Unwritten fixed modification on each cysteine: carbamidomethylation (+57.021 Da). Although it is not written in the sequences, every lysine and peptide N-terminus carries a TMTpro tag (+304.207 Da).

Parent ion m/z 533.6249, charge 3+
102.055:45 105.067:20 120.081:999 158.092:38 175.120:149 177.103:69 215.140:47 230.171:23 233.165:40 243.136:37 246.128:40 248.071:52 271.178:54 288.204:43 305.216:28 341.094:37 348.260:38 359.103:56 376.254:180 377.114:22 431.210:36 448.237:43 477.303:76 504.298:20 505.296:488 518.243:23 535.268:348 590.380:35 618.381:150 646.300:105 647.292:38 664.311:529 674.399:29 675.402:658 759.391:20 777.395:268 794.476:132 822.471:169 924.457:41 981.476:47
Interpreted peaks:
175.12 → y1 +R
288.20 → y2 +L
448.24 → y3 +C
535.27 → y4 +S
664.31 → y5 +E
777.40 → y6 +L
924.46 → y7 +F
376.25 → b1 +A
505.30 → b2 +E
618.38 → b3 +L
675.40 → b4 +G
822.47 → b5 +F
158.09 → y1-NH3
271.18 → y2-NH3
431.21 → y3-NH3
518.24 → y4-NH3
646.30 → y5-H2O
759.39 → y6-H2O
348.26 → a1
477.30 → a2
590.38 → a3
794.48 → a5
215.14 → int EL-CO
243.14 → int EL
248.07 → int SC
359.10 → int ESC-H2O
377.11 → int ESC
102.06 → E immonium
120.08 → F immonium
305.22 → tag ion
Top hit: AELGFLESCLR
Probability: 0.99
Calculated mass: 1597.8459 Da
Error: +4.4 ppm
Bond coverage: 10 of 10
Source protein: Geranylgeranyl transferase type-2 subunit alpha (Rabggta, Q9JHK4)
Organism: Mus musculus
Measured neutral mass: 1597.853 Da

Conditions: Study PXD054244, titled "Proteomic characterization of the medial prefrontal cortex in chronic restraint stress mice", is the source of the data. Organism of origin: Mus musculus. The proteins had been digested by trypsin. The instrument used was Orbitrap Fusion Lumos.